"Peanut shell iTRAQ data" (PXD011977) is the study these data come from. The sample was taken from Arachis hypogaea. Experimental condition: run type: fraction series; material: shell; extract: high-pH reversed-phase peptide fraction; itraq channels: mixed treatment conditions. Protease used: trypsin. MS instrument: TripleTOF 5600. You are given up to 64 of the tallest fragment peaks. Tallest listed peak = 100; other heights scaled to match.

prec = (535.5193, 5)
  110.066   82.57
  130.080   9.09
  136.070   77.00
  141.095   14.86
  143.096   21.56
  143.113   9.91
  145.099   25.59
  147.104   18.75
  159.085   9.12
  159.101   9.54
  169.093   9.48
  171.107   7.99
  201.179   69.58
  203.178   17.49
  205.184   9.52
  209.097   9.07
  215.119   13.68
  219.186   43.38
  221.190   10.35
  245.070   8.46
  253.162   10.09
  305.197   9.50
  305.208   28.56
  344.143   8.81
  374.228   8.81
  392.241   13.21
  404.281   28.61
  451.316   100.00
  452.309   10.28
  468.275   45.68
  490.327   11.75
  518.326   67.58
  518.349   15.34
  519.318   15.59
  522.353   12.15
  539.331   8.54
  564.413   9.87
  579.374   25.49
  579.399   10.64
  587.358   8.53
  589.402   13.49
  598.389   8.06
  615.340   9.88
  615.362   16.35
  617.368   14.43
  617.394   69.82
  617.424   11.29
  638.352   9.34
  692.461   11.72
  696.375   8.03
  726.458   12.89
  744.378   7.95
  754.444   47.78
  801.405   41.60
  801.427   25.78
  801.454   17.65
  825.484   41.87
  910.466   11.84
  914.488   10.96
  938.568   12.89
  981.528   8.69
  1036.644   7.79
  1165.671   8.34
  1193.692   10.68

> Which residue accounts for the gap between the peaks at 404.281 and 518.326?
Measured gap 114.045 versus residue mass 114.043: a match to asparagine (N).

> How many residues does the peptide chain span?
Residues: 18.

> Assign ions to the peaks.
344.14 → internal VDE
404.28 → b1
451.32 → y1
490.33 → a2
518.33 → b2
519.32 → b7++
564.41 → y2
589.40 → a3
617.37 → b9-H2O++
617.39 → b3
726.46 → a4
754.44 → b4
825.48 → b5
938.57 → b6

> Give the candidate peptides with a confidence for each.
1) [iTRAQ8plex]-VNVHALVVDELRPAEYLK[iTRAQ8plex] | 99%
Looks chimeric with: [iTRAQ8plex]-YFEGILGAK[iTRAQ8plex], charge 3, m/z 535.99; its peaks: y2 522.35, y3 579.37, b2 615.34, y4 692.46, b3 744.38, b4 801.41, b5 914.49